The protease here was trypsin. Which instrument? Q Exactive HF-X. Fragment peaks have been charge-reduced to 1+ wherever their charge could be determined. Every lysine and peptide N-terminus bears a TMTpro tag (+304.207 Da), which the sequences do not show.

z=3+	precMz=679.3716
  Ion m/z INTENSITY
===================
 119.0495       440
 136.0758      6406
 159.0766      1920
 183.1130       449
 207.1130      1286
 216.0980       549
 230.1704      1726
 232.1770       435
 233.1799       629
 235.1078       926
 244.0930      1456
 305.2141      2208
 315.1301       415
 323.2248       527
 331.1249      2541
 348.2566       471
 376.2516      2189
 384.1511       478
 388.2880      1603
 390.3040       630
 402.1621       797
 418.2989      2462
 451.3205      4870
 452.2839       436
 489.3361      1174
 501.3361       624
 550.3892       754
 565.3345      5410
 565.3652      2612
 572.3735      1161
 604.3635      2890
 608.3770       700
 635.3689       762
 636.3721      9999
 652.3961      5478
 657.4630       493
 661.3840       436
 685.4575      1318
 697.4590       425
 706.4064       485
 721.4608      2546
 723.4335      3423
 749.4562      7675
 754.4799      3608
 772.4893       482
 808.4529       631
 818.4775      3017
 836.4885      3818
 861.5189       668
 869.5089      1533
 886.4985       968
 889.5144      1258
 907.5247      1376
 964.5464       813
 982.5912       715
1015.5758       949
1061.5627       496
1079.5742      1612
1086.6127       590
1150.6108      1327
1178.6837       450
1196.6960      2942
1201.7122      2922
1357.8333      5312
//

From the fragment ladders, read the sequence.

Precursor at m/z 679.3716 and 3+, hence neutral mass 2035.093 Da.

Take water plus a proton (19.018) as the start and read the y series from the C-terminus:
y1 451.3205: +432.3027 = K(+304.21)
y2 565.3652: +114.0447 = N
y3 652.3961: +87.0309 = S
y4 723.4335: +71.0374 = A
y5 886.4985: +163.0650 = Y
The last y ion falls 1149.60 short of MH+, which corresponds to a gap, left open

For the b series, read from the N-terminus and start from a proton (1.007):
b1 418.2989: +417.2916 = L/I with the terminal +304.21
b2 565.3345: +147.0356 = M(+15.99)
b3 636.3721: +71.0376 = A
b4 749.4562: +113.0841 = L/I
b5 836.4885: +87.0323 = S
b6 907.5247: +71.0362 = A
b7 964.5464: +57.0217 = G
b8 1079.5742: +115.0278 = D
b9 1150.6108: +71.0366 = A

So the match is IM[+15.9949]AISAGDAYASNK, and its mass works out to 2035.091 Da. Caveat: nothing in these steps tells L from I.

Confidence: secure, 99%
Fragment annotation: 636.3721 = b3, 749.4562 = b4, 136.0758 = imm(Y), 652.3961 = y3, 565.3345 = b2, 451.3205 = y1, 836.4885 = b5, 723.4335 = y4, 818.4775 = b5-H2O, 565.3652 = y2, 721.4608 = a4, 331.1249 = int SAGD, 418.2989 = b1, 305.2141 = whole tag, 159.0766 = int SA, 1079.5742 = b8, 244.0930 = int AGD, 907.5247 = b6, 1150.6108 = b9, 685.4575 = b4-CH4SO, 207.1130 = int AY-CO, 889.5144 = b6-H2O, 572.3735 = b3-CH4SO, 886.4985 = y5, 1015.5758 = b8-CH4SO, 235.1078 = int AY, 964.5464 = b7, 635.3689 = y3-NH3, 608.3770 = a3, 390.3040 = a1, 501.3361 = b2-CH4SO, 1086.6127 = b9-CH4SO, 216.0980 = int SAG, 1061.5627 = b8-H2O, 706.4064 = y4-NH3, 772.4893 = b5-CH4SO, 315.1301 = int AGDA